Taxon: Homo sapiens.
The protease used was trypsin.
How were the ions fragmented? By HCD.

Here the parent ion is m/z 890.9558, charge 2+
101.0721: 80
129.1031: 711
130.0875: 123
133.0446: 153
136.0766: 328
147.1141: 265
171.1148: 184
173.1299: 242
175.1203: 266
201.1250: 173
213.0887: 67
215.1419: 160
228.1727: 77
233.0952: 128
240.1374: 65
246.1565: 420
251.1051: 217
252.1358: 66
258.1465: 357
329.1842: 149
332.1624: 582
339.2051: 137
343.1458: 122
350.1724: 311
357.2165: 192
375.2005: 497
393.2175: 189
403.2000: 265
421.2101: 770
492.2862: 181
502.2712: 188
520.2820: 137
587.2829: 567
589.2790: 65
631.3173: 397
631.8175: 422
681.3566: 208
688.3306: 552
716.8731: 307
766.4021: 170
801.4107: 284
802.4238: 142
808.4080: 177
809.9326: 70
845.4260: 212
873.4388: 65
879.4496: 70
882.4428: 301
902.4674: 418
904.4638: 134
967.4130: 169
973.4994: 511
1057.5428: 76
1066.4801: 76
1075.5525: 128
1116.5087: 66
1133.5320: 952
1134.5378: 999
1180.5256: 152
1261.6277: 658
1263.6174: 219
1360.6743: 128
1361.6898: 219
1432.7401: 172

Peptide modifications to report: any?
Yes (carbamidomethylation on C7).

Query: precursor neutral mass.
Result 1779.897 Da; calc: (m/z − 1.00728) × 2.

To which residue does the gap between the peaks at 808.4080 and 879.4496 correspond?
The residue matching the gap of 71.0416 is alanine (A), residue mass 71.0371.

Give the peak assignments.
y1: 175.1203
y2: 246.1565
y3: 375.2005
y5: 587.2829
y6: 688.3306
y7: 801.4107
y8: 902.4674
y9: 973.4994
y10: 1133.5320
y11: 1261.6277
y11++: 631.3173
b2: 251.1051
b3: 350.1724
b4: 421.2101
b5: 520.2820
b7: 808.4080
b8: 879.4496
y10-NH3: 1116.5087
b2-H2O: 233.0952
b3-H2O: 332.1624
b4-H2O: 403.2000
b5-H2O: 502.2712
a4: 393.2175
a5: 492.2862
precursor-NH3++: 882.4428
internal VA: 171.1148
internal PD: 213.0887
internal TI: 215.1419
internal VK: 228.1727
internal SVA-H2O: 240.1374
internal SVA: 258.1465
internal SVAV: 357.2165
Imm-C(cam): 133.0446
Imm-Y: 136.0766
y11++ M+1: 631.8175
y10 M+1: 1134.5378

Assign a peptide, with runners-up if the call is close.
* YSVAVKC[+57.0215]ATITPDEAR (99%)

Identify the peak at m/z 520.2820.
m/z 520.2820 represents b5, namely the first 5 residues (YSVAV), charge 1+.

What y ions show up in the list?
y1, y2, y3, y5, y6, y7, y8, y9, y10 and y11.

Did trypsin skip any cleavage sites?
1, C-terminal to K6.